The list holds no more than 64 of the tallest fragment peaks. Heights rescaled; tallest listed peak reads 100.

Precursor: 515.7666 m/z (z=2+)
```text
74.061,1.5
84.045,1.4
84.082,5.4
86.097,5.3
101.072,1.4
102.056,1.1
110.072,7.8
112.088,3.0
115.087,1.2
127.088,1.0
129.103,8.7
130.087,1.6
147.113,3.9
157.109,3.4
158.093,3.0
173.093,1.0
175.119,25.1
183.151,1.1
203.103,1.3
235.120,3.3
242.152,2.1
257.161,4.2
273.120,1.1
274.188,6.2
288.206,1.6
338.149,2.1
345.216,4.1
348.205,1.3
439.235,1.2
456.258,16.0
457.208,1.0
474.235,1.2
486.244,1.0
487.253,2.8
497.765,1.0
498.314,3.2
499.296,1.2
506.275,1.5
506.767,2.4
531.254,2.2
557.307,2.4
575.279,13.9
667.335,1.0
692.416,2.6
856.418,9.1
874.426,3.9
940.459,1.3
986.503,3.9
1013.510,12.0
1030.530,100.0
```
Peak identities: [(74.06, "imm T"), (86.10, "imm L/I"), (112.09, "imm R-NH3"), (157.11, "y1-H2O"), (158.09, "y1-NH3"), (175.12, "y1"), (273.12, "y2-NH3"), (439.24, "b4-NH3"), (456.26, "b4"), (457.21, "y4-NH3"), (474.24, "y4"), (506.77, "precursor-H2O^2+"), (557.31, "b5"), (575.28, "y5"), (856.42, "b8"), (874.43, "y8"), (1030.53, "precursor")]
Sequences that fit:
1) RLADTPSDR 0.99
Chemical formula: C41H71N15O16; Calculated monoisotopic mass: 1029.5203 Da; Backbone bonds with an ion: 4 of 8; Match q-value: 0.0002; From protein: Leucyl aminopeptidase family protein (HWQ14_11430, A0A7H8UKQ6); Residues: 163-171; Organism: Enterobacter cloacae

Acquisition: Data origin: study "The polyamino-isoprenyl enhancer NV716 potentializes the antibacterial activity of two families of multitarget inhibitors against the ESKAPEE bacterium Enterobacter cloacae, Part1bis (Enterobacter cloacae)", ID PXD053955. Sample species: Enterobacter cloacae. Sample details: strain: ATCC 23355; material: cell lysate; extract: streptavidin enrichment of click-labelled proteins. Proteolysis was carried out with trypsin. Data were collected on Q Exactive Plus. Processing: isotope clusters collapsed and converted to charge 1; other peaks left as measured.